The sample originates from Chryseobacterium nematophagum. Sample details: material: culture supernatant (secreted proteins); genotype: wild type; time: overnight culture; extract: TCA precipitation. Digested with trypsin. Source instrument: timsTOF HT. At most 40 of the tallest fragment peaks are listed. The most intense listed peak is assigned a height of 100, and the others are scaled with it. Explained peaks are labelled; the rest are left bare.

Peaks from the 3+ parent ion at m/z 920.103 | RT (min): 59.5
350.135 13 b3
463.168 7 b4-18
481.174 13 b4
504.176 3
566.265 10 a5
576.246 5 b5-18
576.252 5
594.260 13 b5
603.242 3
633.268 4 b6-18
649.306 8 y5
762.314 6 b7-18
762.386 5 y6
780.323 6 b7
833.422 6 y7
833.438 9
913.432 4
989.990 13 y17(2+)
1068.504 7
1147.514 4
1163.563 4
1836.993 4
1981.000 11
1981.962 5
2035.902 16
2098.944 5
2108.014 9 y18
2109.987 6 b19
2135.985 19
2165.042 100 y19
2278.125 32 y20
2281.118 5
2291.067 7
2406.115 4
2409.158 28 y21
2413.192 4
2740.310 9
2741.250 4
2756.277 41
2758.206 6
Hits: {"EGYMIGEPEFEIMKDGVAIINC[+57.0215]SR": "strong, 90%"}
PTMs: carbamidomethylation on C22
Chemical formula: C119H188N30O39S3
Intensity explained: 62%
Cleavages seen: 8 of 23
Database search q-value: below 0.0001
Residues whose order the peaks leave open: E1-Y3, P8-V17, I20-R24